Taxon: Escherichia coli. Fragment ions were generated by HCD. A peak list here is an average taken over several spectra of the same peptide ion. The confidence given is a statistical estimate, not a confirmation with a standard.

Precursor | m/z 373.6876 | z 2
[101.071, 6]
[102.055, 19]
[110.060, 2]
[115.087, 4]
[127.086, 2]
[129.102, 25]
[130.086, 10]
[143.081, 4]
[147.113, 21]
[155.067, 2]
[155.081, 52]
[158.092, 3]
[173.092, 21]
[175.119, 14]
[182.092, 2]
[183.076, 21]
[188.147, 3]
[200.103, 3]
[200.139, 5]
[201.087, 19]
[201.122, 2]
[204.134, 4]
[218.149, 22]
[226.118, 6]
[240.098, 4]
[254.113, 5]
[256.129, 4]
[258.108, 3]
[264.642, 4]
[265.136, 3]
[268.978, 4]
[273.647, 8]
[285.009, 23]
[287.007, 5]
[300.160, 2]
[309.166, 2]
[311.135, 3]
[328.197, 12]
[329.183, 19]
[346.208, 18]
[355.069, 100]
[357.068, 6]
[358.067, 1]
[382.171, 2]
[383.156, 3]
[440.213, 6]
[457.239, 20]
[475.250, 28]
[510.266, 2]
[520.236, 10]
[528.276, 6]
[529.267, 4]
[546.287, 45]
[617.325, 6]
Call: EAAEQAK [very strong]
PTMs: none | Formula: C30H51N9O13 | Monoisotopic mass: 745.3606 Da | Explained intensity: 59% | Source protein: Translation initiation factor IF-2 (infB, P0A705) | Species: Escherichia coli | Residues whose order the peaks leave open: none
Assigned peaks: 147.113 (y1), 218.149 (y2), 346.208 (y3), 475.250 (y4), 546.287 (y5), 273.647 (y5^2), 617.325 (y6), 309.166 (y6^2), 201.087 (b2), 129.102 (y1-H2O), 130.086 (y1-NH3), 200.139 (y2-H2O), 201.122 (y2-NH3), 328.197 (y3-H2O), 329.183 (y3-NH3), 457.239 (y4-H2O), 528.276 (y5-H2O), 264.642 (y5-H2O^2), 265.136 (y5-NH3^2), 300.160 (y6-H2O^2), 183.076 (b2-H2O), 254.113 (b3-H2O), 383.156 (b4-H2O), 102.055 (a1), 173.092 (a2), 115.087 (internal-AA-CO), 143.081 (internal-AA), 200.103 (internal-QA), 240.098 (internal-EQ-H2O), 258.108 (internal-EQ), 101.071 (immonium Q)